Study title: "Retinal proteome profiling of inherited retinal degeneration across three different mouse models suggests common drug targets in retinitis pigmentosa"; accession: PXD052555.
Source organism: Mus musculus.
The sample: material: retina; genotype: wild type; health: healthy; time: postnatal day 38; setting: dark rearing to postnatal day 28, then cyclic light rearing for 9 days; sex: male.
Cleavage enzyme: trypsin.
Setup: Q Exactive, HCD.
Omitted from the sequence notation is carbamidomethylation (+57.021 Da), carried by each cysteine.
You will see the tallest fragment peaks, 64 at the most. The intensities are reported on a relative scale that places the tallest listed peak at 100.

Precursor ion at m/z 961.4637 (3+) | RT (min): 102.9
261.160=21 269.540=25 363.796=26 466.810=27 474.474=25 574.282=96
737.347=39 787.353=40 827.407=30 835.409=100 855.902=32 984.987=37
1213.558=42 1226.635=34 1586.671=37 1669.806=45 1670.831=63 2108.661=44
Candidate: M[Oxidation]PWEQVQGQLPALQDTGHLYPESGGK (60%); alternatively none of these (40%)
Observed mass: 2881.369 Da
Ions assigned: {"y3+": 261.16, "y6+": 574.28, "y7+": 737.35, "y16+": 1669.81, "y16++": 835.41, "b6+": 787.35, "b10+": 1213.56}